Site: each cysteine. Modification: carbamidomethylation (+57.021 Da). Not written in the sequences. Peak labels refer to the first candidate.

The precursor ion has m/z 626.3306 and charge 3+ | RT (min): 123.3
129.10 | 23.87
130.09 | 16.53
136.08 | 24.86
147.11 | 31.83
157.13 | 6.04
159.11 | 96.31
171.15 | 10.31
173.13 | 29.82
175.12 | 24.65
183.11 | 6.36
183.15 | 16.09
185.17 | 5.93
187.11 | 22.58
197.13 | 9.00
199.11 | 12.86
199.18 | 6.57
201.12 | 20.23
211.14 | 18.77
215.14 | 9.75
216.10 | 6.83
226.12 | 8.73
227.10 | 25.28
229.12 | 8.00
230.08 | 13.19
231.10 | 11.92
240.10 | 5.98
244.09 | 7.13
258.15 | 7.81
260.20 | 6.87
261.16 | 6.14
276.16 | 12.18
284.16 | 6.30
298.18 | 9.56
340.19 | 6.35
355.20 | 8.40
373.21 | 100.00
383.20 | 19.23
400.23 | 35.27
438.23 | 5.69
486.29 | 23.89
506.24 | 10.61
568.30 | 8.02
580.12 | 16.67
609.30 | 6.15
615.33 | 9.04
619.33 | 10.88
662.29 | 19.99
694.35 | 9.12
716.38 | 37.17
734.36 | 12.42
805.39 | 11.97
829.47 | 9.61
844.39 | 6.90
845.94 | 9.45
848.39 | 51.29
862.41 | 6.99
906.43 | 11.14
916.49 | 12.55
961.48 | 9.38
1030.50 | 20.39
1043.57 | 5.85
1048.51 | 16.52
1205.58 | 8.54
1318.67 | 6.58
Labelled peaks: 147.11 [y1], 276.16 [y2], 373.21 [y3], 486.29 [y4], 615.33 [y5], 716.38 [y6], 829.47 [y7], 916.49 [y8], 845.94 [y14++], 187.11 [b2], 848.39 [b7], 961.48 [b8], 1048.51 [b9], 129.10 [y1-H2O], 130.09 [y1-NH3], 258.15 [y2-H2O], 355.20 [y3-H2O], 1030.50 [b9-H2O], 159.11 [a2], 173.13 [internal IS-CO], 183.11 [internal IS-H2O], 183.15 [internal LP-CO], 197.13 [internal IT-H2O], 199.11 [internal PE-CO], 201.12 [internal IS], 211.14 [internal LP], 215.14 [internal IT], 216.10 [internal QD-CO], 227.10 [internal PE], 229.12 [internal DI], 231.10 [internal TE], 244.09 [internal QD], 340.19 [internal ELP]
Best match: SVQDRFDISITELPEK, probability 99%
Calculated mass: 1875.9578 Da
Precursor error: +6.5 ppm
Intensity explained: 67%
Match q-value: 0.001
Organism: Caenorhabditis elegans
Peptide ends: one end was not made by the enzyme

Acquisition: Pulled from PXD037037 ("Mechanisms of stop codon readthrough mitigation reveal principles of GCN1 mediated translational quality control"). Species listed for the study: Caenorhabditis elegans and Homo sapiens. Digest: trypsin. The peptide ions were fragmented by HCD; the mass spectrometer was Q Exactive HF.